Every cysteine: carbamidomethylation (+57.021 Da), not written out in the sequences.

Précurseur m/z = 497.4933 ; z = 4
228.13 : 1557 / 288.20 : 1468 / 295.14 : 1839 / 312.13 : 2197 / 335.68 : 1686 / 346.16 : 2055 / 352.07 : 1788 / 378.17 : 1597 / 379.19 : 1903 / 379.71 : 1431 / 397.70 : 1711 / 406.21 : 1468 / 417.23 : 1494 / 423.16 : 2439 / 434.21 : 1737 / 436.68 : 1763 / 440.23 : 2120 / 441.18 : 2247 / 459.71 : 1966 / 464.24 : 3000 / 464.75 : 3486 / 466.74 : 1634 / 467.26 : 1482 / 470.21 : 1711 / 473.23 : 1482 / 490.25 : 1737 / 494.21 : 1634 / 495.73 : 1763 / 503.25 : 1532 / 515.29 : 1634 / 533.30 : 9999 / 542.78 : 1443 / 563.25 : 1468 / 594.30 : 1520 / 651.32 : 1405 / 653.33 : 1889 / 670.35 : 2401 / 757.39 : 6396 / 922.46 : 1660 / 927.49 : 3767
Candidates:
* VQSHSFPNYGLSHGLTSR | high
Modified residues: none; Elemental formula: C87H131N27O27; Monoisotopic mass: 1985.9708 Da; Precursor mass error: -13.4 ppm; Intensity explained: 43%; Cleavages seen: 6 of 17; Neutral mass: 1985.944 Da
Assignments:
533.30 → y(5)
670.35 → y(6) +H
335.68 → y(6)^2
757.39 → y(7) +S
379.19 → y(7)^2
927.49 → y(9) +GL
464.24 → y(9)^2
651.32 → y(12)^2 +PNY
228.13 → b(2) +VQ
515.29 → y(5)-H2O
653.33 → y(6)-NH3
434.21 → b(4)-H2O

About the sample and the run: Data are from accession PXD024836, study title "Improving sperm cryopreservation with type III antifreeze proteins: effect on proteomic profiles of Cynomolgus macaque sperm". Sample details: organism: Macaca fascicularis; material: sperm. The digest was prepared with trypsin. Measured on timsTOF Pro.